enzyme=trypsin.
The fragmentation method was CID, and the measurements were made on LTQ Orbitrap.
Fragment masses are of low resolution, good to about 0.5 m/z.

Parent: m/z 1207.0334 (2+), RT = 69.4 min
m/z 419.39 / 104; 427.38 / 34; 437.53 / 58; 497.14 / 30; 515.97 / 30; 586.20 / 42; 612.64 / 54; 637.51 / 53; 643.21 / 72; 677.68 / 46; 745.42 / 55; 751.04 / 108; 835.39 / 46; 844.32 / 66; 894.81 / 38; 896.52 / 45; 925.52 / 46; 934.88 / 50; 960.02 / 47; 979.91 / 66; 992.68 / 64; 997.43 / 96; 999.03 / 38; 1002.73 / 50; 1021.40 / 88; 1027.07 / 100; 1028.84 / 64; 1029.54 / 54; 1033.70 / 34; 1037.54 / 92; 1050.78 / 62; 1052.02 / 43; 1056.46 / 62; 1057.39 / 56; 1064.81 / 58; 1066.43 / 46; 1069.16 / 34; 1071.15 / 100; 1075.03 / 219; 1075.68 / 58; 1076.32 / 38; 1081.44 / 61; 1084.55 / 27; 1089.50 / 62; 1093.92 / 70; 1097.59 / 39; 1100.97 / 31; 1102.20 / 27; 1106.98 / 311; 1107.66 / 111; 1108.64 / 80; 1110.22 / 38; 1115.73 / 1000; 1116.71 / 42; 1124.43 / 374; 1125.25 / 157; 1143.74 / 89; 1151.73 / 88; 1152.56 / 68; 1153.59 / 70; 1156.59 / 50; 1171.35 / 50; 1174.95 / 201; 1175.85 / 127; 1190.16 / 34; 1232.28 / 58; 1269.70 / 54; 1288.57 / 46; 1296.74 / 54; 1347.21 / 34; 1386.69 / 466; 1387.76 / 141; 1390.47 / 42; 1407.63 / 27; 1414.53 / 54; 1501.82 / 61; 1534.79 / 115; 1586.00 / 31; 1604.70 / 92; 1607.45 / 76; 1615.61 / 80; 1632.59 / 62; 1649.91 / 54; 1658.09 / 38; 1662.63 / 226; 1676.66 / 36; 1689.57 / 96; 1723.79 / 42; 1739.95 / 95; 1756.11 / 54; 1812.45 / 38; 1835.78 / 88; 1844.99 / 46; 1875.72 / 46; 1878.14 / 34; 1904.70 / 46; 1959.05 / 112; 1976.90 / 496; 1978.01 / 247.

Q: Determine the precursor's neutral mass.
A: Mass (neutral) 2412.052 Da, computed as (m/z − 1.00728) × 2.

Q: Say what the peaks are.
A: y17 at 1835.78; b9 at 1037.54; b10 at 1124.43; b12 at 1386.69; b14 at 1662.63; b17 at 1976.90; b19(2+) at 1075.03; b20-H2O(2+) at 1115.73; b10 iso1 at 1125.25; b12 iso1 at 1387.76; b17 iso1 at 1978.01

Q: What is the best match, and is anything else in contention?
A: YNYHLDSSGSYVFENTVATVM(ox)
How sure: 0.98

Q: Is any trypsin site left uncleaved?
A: No missed cleavages.